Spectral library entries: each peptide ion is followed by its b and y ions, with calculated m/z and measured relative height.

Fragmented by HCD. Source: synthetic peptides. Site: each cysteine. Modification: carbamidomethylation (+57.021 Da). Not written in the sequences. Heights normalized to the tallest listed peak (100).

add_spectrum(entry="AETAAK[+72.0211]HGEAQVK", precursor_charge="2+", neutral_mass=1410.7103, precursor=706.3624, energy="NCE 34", masses=np.array([147.113, 201.087, 246.181, 302.135, 373.172, 374.240, 384.704, 444.209, 445.277, 484.762, 519.746, 520.280, 555.799, 606.323, 631.341, 644.325, 670.844, 768.400, 781.384, 967.448, 968.516, 1038.485, 1039.553, 1110.590, 1166.544, 1211.638, 1265.612]), heights=np.array([47, 51, 47, 31, 23, 10, 9, 19, 25, 16, 8, 24, 19, 24, 72, 19, 10, 100, 19, 23, 40, 26, 33, 18, 44, 25, 14]), assignment=["y1", "b2", "y2", "b3", "b4", "y3", "y7(2+)", "b5", "y4", "y8(2+)", "b10(2+)", "y9(2+)", "y10(2+)", "y11(2+)", "y6", "b6", "y12(2+)", "y7", "b7", "b9", "y8", "b10", "y9", "y10", "b11", "y11", "b12"])

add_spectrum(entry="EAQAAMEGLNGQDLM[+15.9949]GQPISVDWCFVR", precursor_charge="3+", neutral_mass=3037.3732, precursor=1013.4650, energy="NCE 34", masses=np.array([175.119, 201.087, 274.187, 329.146, 400.183, 421.256, 471.220, 534.750, 602.260, 731.303, 788.324, 901.408, 1068.493, 1284.588, 1315.558, 1320.106, 1575.678]), heights=np.array([100, 30, 18, 85, 54, 46, 100, 29, 51, 19, 34, 23, 32, 70, 18, 56, 31]), assignment=["y1", "b2", "y2", "b3", "b4", "y3", "b5", "y8(2+)", "b6", "b7", "b8", "b9", "y8", "y22(2+)", "b13", "y23(2+)", "b15"])

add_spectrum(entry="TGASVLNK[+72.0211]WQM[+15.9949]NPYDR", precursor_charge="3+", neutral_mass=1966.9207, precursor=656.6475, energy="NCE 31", masses=np.array([159.076, 175.119, 227.108, 230.114, 275.635, 290.146, 317.146, 406.174, 416.214, 422.232, 453.209, 515.272, 529.298, 550.262, 563.243, 643.341, 652.819, 664.305, 720.322, 811.340, 843.457, 897.412, 939.399, 1029.536, 1125.478, 1304.630]), heights=np.array([93, 85, 8, 32, 17, 9, 14, 5, 18, 15, 24, 11, 16, 100, 4, 7, 2, 54, 1, 28, 10, 2, 37, 11, 22, 1]), assignment=["b2", "y1", "y3(2+)", "b3", "y4(2+)", "y2", "b4", "y6(2+)", "b5", "b8(2+)", "y3", "b9(2+)", "b6", "y4", "y8(2+)", "b7", "b11(2+)", "y5", "y10(2+)", "y6", "b8", "b15(2+)", "y7", "b9", "y8", "b11"])

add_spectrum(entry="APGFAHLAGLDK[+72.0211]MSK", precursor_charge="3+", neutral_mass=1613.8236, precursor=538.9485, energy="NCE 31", masses=np.array([147.113, 169.097, 183.096, 226.119, 291.145, 340.668, 347.687, 365.185, 373.187, 383.206, 411.716, 461.239, 468.259, 517.781, 525.772, 565.301, 581.283, 586.311, 621.829, 680.328, 694.367, 695.363, 723.874, 772.401, 793.412, 822.426, 850.434, 921.471, 935.510, 1034.555, 1171.614, 1242.651, 1250.653]), heights=np.array([54, 46, 1, 16, 3, 1, 34, 15, 10, 7, 2, 13, 1, 3, 5, 28, 20, 36, 13, 25, 7, 6, 98, 33, 6, 3, 65, 100, 1, 29, 4, 1, 1]), assignment=["y1", "b2", "y3(2+)", "b3", "b6(2+)", "y5(2+)", "b7(2+)", "y3", "b4", "b8(2+)", "b9(2+)", "y8(2+)", "b10(2+)", "y9(2+)", "b11(2+)", "y4", "b6", "y10(2+)", "y11(2+)", "y5", "b7", "y12(2+)", "y13(2+)", "y14(2+)", "y6", "b9", "y7", "y8", "b10", "y9", "y10", "y11", "b12"])